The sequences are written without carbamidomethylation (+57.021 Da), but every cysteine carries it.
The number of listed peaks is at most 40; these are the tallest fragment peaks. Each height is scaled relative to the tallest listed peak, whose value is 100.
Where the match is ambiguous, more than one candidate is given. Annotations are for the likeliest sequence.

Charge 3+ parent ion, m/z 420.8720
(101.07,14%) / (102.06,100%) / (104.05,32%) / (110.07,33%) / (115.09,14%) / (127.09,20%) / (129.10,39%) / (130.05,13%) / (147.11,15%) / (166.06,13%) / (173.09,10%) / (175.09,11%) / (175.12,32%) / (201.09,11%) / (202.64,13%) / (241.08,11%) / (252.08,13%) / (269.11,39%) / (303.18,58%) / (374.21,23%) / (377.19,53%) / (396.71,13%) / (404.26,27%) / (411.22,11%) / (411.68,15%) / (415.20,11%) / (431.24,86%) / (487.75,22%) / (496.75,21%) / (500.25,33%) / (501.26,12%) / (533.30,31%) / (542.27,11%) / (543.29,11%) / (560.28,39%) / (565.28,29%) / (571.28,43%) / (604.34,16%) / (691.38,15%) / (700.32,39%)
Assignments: E immonium at 102.06; M immonium at 104.05; H immonium at 110.07; y1+ at 175.12; y3++ at 202.64; b2+ at 269.11; y10+++ at 377.19; y7++ at 396.71; y3+ at 404.26; parent-NH3+++ at 415.20; y9-H2O++ at 487.75; y9++ at 496.75; y4+ at 533.30; y10++ at 565.28; y5+ at 604.34; y6+ at 691.38
Call: MHEATSAETKR (0.99)
Calculated monoisotopic mass: 1259.5928 Da; Error: +1.1 ppm; Explained intensity: 46%; Cleavages seen: 8 of 10

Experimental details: Organism(s): Homo sapiens. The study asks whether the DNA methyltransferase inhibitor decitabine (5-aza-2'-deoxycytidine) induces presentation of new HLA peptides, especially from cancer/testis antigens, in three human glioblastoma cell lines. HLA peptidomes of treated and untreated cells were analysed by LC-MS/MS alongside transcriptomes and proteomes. Experimental condition: material: glioblastoma cell line cells. The peptide ions were fragmented by HCD.